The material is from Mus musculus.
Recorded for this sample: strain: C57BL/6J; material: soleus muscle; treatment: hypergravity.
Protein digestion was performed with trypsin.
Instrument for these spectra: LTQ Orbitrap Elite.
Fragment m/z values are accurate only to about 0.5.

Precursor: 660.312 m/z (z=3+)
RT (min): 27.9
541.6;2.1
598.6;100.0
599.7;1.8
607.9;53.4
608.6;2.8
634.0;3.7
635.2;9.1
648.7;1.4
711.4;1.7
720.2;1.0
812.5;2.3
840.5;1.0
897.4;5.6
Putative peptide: no confident match